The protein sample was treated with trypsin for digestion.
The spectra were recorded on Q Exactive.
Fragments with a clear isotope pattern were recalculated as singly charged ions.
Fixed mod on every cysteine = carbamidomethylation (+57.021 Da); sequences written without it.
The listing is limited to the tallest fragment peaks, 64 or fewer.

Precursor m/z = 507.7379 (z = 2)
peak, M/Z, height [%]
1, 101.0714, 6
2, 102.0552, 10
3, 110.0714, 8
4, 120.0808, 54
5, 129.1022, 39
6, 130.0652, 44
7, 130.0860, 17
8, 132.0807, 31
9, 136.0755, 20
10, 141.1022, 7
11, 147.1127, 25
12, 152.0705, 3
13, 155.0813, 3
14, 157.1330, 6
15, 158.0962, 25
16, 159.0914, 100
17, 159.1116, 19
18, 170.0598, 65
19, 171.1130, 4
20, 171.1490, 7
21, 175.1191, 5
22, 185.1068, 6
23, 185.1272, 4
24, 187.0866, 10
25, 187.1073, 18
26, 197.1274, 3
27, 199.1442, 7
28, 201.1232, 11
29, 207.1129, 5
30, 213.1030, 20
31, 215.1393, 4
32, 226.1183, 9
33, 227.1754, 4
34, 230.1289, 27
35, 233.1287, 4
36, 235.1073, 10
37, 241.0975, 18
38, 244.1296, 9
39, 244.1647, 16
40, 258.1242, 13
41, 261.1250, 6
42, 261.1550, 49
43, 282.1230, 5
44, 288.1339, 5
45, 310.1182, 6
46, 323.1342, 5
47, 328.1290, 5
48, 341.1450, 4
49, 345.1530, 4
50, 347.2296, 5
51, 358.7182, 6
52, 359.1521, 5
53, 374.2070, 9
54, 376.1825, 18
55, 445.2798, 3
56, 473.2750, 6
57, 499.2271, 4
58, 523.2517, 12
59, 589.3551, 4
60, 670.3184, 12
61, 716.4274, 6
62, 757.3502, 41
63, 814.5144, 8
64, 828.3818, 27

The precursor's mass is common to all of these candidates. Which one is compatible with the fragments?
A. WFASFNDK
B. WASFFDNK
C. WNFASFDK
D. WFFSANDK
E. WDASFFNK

Option B, WASFFDNK.

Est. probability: 99%
Fragment annotation: 147.1127 y1+, 261.1550 y2+, 376.1825 y3+, 523.2517 y4+, 670.3184 y5+, 757.3502 y6+, 828.3818 y7+, 258.1242 b2+, 345.1530 b3+, 129.1022 y1-H2O+, 130.0860 y1-NH3+, 244.1296 y2-NH3+, 359.1521 y3-NH3+, 230.1289 a2+, 499.2271 prec-NH3++, 207.1129 internal-SF-CO, 235.1073 internal-SF, 120.0808 immonium F, 159.0914 immonium W